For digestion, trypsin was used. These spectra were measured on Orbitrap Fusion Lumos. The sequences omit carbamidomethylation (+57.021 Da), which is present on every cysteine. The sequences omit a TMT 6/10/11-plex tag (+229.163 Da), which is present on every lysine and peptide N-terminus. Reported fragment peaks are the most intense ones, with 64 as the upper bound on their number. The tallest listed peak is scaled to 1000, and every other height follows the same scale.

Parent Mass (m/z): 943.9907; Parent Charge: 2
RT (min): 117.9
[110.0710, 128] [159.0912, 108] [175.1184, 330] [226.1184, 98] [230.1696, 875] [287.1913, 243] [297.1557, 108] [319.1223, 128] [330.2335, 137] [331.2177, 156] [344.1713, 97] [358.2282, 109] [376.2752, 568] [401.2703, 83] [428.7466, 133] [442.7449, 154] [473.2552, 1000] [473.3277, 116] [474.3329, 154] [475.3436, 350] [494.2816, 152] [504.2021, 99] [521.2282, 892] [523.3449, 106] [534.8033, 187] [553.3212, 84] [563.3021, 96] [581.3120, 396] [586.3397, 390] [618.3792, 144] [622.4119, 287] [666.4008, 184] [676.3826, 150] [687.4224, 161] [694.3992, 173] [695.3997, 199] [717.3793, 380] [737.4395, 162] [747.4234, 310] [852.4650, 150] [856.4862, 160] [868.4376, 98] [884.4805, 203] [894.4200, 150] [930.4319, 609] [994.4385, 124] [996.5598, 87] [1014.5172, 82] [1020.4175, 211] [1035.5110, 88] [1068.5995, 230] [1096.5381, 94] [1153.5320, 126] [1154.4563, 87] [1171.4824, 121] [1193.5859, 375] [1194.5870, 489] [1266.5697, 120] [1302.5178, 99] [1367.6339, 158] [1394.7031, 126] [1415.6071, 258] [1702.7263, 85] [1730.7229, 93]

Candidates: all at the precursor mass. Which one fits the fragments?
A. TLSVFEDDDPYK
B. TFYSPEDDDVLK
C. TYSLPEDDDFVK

C
Matched b and y ions by option: 2 for A, 2 for B and 12 for C.

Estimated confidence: 0.99
Peak labels: 230.1696 is cleaved tag, 331.2177 is b(1), 376.2752 is y(1), 475.3436 is y(2), 494.2816 is b(2), 553.3212 is a(3), 563.3021 is b(3)-H2O, 581.3120 is b(3), 622.4119 is y(3), 666.4008 is a(4), 676.3826 is b(4)-H2O, 694.3992 is b(4), 737.4395 is y(4), 852.4650 is y(5), 1035.5110 is b(7), 1096.5381 is y(7), 1193.5859 is y(8), 1194.5870 is y(8) iso1